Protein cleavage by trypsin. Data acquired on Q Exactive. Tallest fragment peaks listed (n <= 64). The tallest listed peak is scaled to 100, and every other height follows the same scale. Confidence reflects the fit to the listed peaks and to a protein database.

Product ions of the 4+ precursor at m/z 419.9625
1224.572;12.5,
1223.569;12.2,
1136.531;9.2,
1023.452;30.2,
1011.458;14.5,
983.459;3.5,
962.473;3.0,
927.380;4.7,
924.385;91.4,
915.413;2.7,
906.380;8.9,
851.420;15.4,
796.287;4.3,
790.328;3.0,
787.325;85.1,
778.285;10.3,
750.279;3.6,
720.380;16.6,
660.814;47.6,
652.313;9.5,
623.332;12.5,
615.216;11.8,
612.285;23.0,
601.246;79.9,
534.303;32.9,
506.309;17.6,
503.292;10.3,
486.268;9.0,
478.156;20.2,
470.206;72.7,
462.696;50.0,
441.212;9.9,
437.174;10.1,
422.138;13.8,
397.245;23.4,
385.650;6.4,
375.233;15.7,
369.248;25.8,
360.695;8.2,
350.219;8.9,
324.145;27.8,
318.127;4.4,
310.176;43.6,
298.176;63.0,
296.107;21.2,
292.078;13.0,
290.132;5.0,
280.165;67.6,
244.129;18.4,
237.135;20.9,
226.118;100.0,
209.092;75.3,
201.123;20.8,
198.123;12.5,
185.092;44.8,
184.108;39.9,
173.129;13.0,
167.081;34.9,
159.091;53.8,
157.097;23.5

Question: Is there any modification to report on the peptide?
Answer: Yes. Present: carbamidomethylation on C11.

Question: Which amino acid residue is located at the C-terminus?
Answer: The residue is lysine (K).

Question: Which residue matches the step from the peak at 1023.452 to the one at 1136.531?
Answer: For a gap of 113.079, the match is leucine or isoleucine (L/I), with residue mass 113.084.

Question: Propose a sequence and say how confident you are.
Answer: IDKPSLVHWMC[Carbamidomethyl]YK
Probability correct: 99%

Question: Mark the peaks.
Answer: 310.18 (y2), 470.21 (y3), 601.25 (y4), 787.33 (y5), 924.39 (y6), 462.70 (y6^2), 1023.45 (y7), 1136.53 (y8), 1223.57 (y9), 612.29 (y9^2), 660.81 (y10^2), 385.65 (y5-NH3^2), 201.12 (a2), 157.10 (int(PS-CO)), 167.08 (int(PS-H2O)), 185.09 (int(PS)), 237.14 (int(VH)), 244.13 (int(DK)), 280.17 (int(PSL-H2O)), 290.13 (int(WM-CO)), 292.08 (int(MC[Carbamidomethyl])), 298.18 (int(PSL)), 318.13 (int(WM)), 324.15 (int(HW)), 350.22 (int(LVH)), 397.25 (int(PSLV)), 478.16 (int(WMC[Carbamidomethyl])), 534.30 (int(PSLVH)), 615.22 (int(HWMC[Carbamidomethyl])), 720.38 (int(PSLVHW)), 159.09 (immonium W), 1224.57 (y9+i)